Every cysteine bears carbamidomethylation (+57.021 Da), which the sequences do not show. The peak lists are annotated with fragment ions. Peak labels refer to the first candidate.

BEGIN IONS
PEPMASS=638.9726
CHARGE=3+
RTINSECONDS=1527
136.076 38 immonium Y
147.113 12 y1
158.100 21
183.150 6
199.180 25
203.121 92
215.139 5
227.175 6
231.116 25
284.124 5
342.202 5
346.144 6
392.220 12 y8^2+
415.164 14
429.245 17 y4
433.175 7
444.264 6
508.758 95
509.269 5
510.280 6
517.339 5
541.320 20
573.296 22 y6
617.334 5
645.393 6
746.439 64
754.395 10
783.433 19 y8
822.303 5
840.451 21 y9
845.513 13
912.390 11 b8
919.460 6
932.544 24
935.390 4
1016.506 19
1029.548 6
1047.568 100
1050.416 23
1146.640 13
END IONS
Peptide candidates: {"EHDVTVCAYGPIGSPGQK": "fairly high"}
Mods: only the fixed ones; Error: +0.9 ppm; Species: Nezara viridula; Measured neutral mass: 1913.896 Da
Further peaks fit a co-eluting peptide: MVDSVTQTGLVK, 2+, precursor 639.34. Ions: b2 231.116, b3 346.144, b4 433.175, y6 645.393, y7 746.439, y9 932.544, y10 1047.568

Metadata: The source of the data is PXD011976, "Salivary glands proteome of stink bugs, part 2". The sample was sourced from Nezara viridula. Protease for the digest: trypsin. The instrument was Q Exactive Plus.